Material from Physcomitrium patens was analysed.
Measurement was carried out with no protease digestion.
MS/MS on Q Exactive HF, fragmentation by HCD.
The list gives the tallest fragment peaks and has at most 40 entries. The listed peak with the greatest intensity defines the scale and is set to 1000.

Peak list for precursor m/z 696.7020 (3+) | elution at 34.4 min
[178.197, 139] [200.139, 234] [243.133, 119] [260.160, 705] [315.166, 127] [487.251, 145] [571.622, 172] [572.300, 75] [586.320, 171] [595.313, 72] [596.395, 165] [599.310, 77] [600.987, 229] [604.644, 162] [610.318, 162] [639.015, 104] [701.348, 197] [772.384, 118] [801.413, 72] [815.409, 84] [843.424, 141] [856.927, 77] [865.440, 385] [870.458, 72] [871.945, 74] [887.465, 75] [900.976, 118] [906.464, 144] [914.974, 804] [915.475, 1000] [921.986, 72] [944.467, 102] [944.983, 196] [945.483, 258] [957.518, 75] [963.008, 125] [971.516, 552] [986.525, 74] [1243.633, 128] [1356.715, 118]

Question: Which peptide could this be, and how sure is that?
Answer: AKDTAVDAATKAKDTAGNVLQ, 99%

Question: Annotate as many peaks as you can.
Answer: y2 260.160, y18++ 887.465, y19++ 944.983, b2 200.139, b3 315.166, b5 487.251, b6 586.320, b7 701.348, b8 772.384, b9 843.424, b10 944.467, b12++ 572.300, b18++ 865.440, b19++ 914.974, b20++ 971.516, y2-NH3 243.133, b18-NH3++ 856.927, b19-NH3++ 906.464, b20-NH3++ 963.008, b19++ isotope 915.475, y19++ isotope 945.483

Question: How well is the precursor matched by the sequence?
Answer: The calculated m/z equals 696.7026; accordingly, the error equals -0.8 ppm.

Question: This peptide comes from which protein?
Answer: Uncharacterized protein (LOC112289950, A9SU25), residues 149 to 169.

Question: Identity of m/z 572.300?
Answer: The peak at m/z 572.300 is assigned to b12++, which represents the first 12 residues (AKDTAVDAATKA), charge 2+.